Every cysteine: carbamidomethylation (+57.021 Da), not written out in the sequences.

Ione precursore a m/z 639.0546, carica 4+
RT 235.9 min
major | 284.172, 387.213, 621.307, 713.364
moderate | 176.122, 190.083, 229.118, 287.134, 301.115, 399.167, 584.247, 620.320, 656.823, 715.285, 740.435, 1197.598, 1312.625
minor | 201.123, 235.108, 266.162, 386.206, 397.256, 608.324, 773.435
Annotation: {"internal LD-CO": 201.123, "internal LD": 229.118, "y2-H2O": 266.162, "y2": 284.172, "b3": 301.115, "y3": 397.256, "internal PWD": 399.167, "b5": 584.247, "y12++": 656.823, "y13++": 713.364, "internal PWDANM": 715.285, "y6": 740.435, "y11": 1197.598, "y12": 1312.625}
Best match: DGQPWDANMILDDGGDLTELLHK - weak, 45% or DGQPWDANMILDDGGDLTEILHK - weak, 45%
Leucine and isoleucine cannot be told apart here.

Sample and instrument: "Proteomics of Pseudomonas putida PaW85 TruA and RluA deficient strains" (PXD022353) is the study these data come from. Sampled organism(s): Pseudomonas putida KT2440. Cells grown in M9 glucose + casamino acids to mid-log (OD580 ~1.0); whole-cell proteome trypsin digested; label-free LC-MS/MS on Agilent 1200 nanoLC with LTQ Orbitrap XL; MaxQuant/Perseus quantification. The sample: strain: PaW85 (KT2440 isogenic); material: whole cells; genotype: truA deletion; medium: M9 glucose + casamino acids; time: mid-log phase. The digestion used trypsin. Spectra from LTQ Orbitrap XL.